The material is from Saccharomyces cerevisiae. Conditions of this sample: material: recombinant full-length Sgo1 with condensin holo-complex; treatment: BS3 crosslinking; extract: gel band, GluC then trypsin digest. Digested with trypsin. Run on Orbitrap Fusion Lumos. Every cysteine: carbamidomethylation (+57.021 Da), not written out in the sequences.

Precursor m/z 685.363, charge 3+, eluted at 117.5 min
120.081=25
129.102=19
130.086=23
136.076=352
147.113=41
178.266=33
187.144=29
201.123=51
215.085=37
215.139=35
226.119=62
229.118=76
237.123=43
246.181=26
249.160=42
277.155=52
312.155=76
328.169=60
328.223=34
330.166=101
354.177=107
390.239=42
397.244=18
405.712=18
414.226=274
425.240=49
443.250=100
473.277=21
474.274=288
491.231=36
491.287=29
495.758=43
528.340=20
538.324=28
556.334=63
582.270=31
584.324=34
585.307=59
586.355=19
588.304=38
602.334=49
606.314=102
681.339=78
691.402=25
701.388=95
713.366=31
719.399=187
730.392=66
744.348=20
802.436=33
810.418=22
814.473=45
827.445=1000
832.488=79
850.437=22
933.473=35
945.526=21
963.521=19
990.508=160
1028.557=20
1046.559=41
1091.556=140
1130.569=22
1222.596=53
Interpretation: IDTLLYLMTYPQQPMVK, 99%
Cleavages seen: 14 of 16
Precursor neutral mass: 2053.067 Da
Peak identities: 129.102 y1-H2O, 130.086 y1-NH3, 136.076 Imm-Y, 147.113 y1, 187.144 TL-CO internal, 201.123 a2, 215.139 TL internal, 226.119 PQ internal, 229.118 b2, 246.181 y2, 249.160 LY-CO internal, 277.155 LY internal, 312.155 b3-H2O, 328.169 PMV internal, 328.223 TLL internal, 330.166 b3, 354.177 PQQ internal, 390.239 LLY internal, 405.712 y7-NH3(2+), 414.226 y7(2+), 425.240 b4-H2O, 443.250 b4, 474.274 y4, 491.287 TLLY internal, 495.758 y8(2+), 528.340 a5, 538.324 b5-H2O, 556.334 b5, 582.270 PQQPM internal, 585.307 y5-NH3, 602.334 y5, 681.339 PQQPMV internal, 691.402 a6, 701.388 b6-H2O, 713.366 y6-NH3, 719.399 b6, 730.392 y6, 810.418 y7-NH3, 814.473 b7-H2O, 827.445 y7, 832.488 b7, 963.521 b8, 990.508 y8, 1046.559 b9-H2O, 1091.556 y9, 1222.596 y10